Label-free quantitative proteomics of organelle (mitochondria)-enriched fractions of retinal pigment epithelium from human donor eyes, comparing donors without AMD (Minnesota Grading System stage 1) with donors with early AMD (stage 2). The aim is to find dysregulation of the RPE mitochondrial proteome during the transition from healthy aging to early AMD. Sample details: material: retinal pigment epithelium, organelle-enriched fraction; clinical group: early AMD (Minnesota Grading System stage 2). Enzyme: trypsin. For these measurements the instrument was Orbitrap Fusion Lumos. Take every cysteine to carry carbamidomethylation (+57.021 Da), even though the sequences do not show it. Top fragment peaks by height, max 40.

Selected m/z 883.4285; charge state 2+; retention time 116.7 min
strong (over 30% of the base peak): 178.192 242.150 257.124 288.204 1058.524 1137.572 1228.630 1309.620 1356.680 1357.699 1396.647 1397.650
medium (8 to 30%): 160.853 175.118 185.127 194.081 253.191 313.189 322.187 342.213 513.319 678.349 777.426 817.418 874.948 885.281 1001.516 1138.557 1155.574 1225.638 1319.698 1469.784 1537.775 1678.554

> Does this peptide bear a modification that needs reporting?
No, nothing to report.

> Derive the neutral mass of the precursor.
Using (m/z − 1.00728) × 2, the mass is 1764.842 Da.

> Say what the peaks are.
- 175.118: y1
- 322.187: y2
- 678.349: y5
- 777.426: y6
- 1137.572: y9
- 1309.620: y11
- 1396.647: y12
- 257.124: b3
- 1397.650: y12 13C

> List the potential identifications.
AANLSGDCSLVNEIFR (very strong, 99%)

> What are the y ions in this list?
y1, y2, y5, y6, y9, y11 and y12.

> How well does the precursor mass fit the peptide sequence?
theoretical_mz=883.4305; error=-2.3 ppm.